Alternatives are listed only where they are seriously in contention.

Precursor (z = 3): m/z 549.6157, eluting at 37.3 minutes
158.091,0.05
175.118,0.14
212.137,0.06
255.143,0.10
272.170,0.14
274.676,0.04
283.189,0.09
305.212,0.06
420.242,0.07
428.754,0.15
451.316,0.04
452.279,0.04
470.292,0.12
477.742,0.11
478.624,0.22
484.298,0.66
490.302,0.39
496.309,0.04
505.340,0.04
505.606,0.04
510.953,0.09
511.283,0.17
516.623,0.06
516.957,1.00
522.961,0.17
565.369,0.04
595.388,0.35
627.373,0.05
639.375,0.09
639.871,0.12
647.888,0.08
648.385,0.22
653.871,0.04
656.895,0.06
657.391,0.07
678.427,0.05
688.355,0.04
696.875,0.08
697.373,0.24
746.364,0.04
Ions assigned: {"175.118": "y(1)", "272.170": "y(2)", "595.388": "y(5)", "274.676": "b(2)++", "158.091": "y(1)-NH3", "255.143": "y(2)-NH3", "678.427": "y(6)-H3PO4", "477.742": "b(5)-H3PO4++", "516.957": "precursor-H3PO4+++", "305.212": "tag ion"}
Rank 1: [TMTpro]-SRS[Phospho]RT[Phospho]PLLPR (low) or [TMTpro]-S[Phospho]RSRT[Phospho]PLLPR (very low) or [TMTpro]-S[Phospho]RS[Phospho]RTPLLPR (very low)
Localization is not certain.
Observed mass: 1645.825 Da

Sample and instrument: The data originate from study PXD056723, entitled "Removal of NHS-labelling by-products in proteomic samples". The study's record names Homo sapiens and Bos taurus. Sample details: strain: Expi293; material: cell line tryptic peptides; treatment: pooled quench conditions; extract: phosphopeptide enriched (Zr IMAC); pooled channels: Tris, hydroxylamine, methylamine quench. Proteins were subjected to digestion with trypsin. Fragment spectra were generated by HCD and measured on Orbitrap Ascend.